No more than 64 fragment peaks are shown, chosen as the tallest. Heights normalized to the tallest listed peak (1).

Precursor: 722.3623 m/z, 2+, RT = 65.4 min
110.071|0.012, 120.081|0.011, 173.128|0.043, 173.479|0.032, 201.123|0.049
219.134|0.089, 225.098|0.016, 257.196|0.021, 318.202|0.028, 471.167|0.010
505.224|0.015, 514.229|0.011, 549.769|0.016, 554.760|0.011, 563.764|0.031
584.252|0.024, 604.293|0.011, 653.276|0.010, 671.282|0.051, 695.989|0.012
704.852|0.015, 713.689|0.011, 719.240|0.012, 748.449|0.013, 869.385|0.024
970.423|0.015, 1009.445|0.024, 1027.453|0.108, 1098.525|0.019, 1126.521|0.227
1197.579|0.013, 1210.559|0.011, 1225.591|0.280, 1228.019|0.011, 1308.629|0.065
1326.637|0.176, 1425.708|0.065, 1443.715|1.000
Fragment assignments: 219.134 y2 +TV, 318.202 y3 +V, 201.123 b2 +SI, 584.252 b5 +MDH, 671.282 b6 +S, 869.385 b8 +PT, 970.423 b9 +T, 1027.453 b10 +G, 514.229 b10^2, 1126.521 b11 +V, 563.764 b11^2, 1225.591 b12 +V, 1326.637 b13 +T, 653.276 b6-18, 1009.445 b10-18, 505.224 b10-18^2, 554.760 b11-18^2, 604.293 b12-18^2, 1308.629 b13-18, 173.128 a2, 1098.525 a11, 1443.715 p, 225.098 internal-HS, 471.167 internal-MDHS, 110.071 immonium H
Sequence: SIMDHSPTTGVVTV (prob. 99%)
PTMs: none
Chemical formula: C61H102N16O22S
Mass error: +1.7 ppm
Share of listed intensity explained: 91%
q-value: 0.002
Protein: Stannin (SNN, O75324)
Protein's organism: Homo sapiens

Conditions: The sample comes from Homo sapiens. Conditions of this sample: run type: fraction series; strain: SK-N-MC expressing HLA-A*02:01; material: cells; health: Ewing sarcoma; treatment: untreated; extract: HLA class I peptides (bb7.2 immunoprecipitation); fraction: 10. No protease was added before measurement. Instrument | Orbitrap Fusion.